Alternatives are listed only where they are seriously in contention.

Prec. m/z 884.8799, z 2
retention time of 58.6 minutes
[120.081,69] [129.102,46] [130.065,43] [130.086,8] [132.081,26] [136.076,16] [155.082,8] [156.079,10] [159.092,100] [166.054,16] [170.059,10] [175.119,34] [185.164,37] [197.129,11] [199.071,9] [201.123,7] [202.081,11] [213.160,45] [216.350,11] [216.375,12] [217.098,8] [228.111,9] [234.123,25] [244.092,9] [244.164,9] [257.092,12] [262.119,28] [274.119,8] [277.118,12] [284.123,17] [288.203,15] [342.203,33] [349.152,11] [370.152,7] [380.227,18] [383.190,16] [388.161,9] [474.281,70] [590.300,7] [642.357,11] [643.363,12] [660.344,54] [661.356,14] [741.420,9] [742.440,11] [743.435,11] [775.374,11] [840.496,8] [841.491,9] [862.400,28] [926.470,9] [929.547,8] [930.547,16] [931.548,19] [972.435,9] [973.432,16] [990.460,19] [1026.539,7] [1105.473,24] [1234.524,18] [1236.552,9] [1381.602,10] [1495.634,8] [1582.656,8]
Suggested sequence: WSNFEDQSDADWLR
Estimated confidence: 99%
Modified residues: none
Calculated mass: 1767.7489 Da
Error: -2.1 ppm
Matched intensity: 51%
Bond coverage: 12 of 13
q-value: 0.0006
Observed mass: 1767.745 Da
Peak annotations:
[120.081,69][F immonium] [129.102,46][?] [130.065,43][?] [130.086,8][?] [132.081,26][?] [136.076,16][?] [155.082,8][?] [156.079,10][?] [159.092,100][W immonium] [166.054,16][?] [170.059,10][?] [175.119,34][y(1)] [185.164,37][?] [197.129,11][?] [199.071,9][?] [201.123,7][?] [202.081,11][internal SN] [213.160,45][?] [216.350,11][?] [216.375,12][?] [217.098,8][?] [228.111,9][?] [234.123,25][internal NF-CO] [244.092,9][internal DQ] [244.164,9][?] [257.092,12][?] [262.119,28][internal NF] [274.119,8][b(2)] [277.118,12][internal FE] [284.123,17][?] [288.203,15][y(2)] [342.203,33][?] [349.152,11][internal SNF] [370.152,7][b(3)-H2O] [380.227,18][?] [383.190,16][?] [388.161,9][b(3)] [474.281,70][y(3)] [590.300,7][?] [642.357,11][?] [643.363,12][?] [660.344,54][y(5)] [661.356,14][?] [741.420,9][?] [742.440,11][?] [743.435,11][?] [775.374,11][y(6)] [840.496,8][?] [841.491,9][?] [862.400,28][y(7)] [926.470,9][?] [929.547,8][?] [930.547,16][?] [931.548,19][?] [972.435,9][y(8)-H2O] [973.432,16][y(8)-NH3] [990.460,19][y(8)] [1026.539,7][?] [1105.473,24][y(9)] [1234.524,18][y(10)] [1236.552,9][?] [1381.602,10][y(11)] [1495.634,8][y(12)] [1582.656,8][y(13)]

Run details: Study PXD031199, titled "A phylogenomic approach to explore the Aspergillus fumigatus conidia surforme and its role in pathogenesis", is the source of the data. Conditions of this sample: material: conidial surface peptides (trypsin shaving); medium: potato dextrose agar. For digestion, trypsin was used. Instrument of acquisition: Q Exactive HF.